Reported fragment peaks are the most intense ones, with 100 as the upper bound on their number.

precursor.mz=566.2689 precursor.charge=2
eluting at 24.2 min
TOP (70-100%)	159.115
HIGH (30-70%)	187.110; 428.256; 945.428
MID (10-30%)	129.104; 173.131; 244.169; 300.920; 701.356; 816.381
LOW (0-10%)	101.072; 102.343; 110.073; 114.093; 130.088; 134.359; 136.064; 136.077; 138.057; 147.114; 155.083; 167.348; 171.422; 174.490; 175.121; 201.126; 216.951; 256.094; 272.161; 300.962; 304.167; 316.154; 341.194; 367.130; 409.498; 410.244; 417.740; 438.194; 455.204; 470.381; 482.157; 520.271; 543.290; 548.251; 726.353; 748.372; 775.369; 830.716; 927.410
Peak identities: 147.11 y1 +K, 244.17 y2 +P, 428.26 y4 +PS, 701.36 y7 +GTD, 816.38 y8 +D, 945.43 y9 +E, 187.11 b2 +SV, 316.15 b3 +E, 129.10 y1-18, 130.09 y1-17, 410.24 y4-18, 927.41 y9-18, 159.12 a2
Candidate: SVEDGTDPSPK
Chance of being right: 99%
Mods: none; Matched intensity: 66%; Bond coverage: 6 of 10; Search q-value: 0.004; Measured neutral mass: 1130.523 Da; Residues the ladder does not order: S1-V2, G5-D7, P8-S9

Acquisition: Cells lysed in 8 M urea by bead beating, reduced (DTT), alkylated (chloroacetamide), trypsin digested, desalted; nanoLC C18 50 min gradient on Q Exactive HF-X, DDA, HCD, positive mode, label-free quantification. Sample conditions: material: bacterial cells; medium: meat simulation medium; time: exponential growth phase. Proteins were subjected to digestion with trypsin. Mass spectrometer Q Exactive HF-X, fragmentation HCD.